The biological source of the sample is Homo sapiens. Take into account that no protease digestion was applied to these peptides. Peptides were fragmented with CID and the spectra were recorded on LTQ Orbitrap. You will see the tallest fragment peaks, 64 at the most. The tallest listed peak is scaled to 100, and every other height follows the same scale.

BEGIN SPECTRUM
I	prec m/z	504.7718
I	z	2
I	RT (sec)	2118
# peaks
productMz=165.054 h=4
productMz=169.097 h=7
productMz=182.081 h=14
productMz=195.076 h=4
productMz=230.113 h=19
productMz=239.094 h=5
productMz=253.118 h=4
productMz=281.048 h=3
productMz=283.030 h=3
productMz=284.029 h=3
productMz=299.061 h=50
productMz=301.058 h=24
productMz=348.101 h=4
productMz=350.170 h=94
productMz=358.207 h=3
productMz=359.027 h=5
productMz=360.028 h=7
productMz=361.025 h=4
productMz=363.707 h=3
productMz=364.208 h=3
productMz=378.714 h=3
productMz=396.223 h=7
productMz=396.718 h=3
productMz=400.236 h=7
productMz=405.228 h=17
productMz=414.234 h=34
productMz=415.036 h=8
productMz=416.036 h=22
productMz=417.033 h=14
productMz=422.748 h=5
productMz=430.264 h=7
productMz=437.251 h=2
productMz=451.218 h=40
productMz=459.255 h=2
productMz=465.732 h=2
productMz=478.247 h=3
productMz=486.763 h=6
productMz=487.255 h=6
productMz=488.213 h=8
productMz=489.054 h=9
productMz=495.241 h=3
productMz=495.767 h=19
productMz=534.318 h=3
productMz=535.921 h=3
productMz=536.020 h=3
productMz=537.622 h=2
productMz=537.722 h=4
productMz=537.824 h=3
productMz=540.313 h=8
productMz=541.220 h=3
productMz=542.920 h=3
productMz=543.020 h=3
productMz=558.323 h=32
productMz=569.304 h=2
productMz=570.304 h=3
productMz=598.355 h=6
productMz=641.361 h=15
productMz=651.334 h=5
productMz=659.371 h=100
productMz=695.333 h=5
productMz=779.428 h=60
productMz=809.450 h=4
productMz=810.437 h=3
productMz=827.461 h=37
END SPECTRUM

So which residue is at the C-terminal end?
Y, that is, tyrosine.

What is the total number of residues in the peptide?
Number of residues: 9.

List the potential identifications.
  TQKTVTPAY | 99%

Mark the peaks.
169.097,internal PA
182.081,y1+
230.113,b2+
253.118,y2+
350.170,y3+
358.207,b3+
378.714,b7++
405.228,b8-H2O++
414.234,b8++
430.264,internal KTVT
451.218,y4+
459.255,b4+
495.767,parent-H2O++
540.313,b5-H2O+
558.323,b5+
641.361,b6-H2O+
651.334,y6+
659.371,b6+
779.428,y7+
809.450,b8-H2O+
810.437,b8-NH3+
827.461,b8+

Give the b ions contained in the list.
b2, b3, b4, b5, b6, b7 and b8.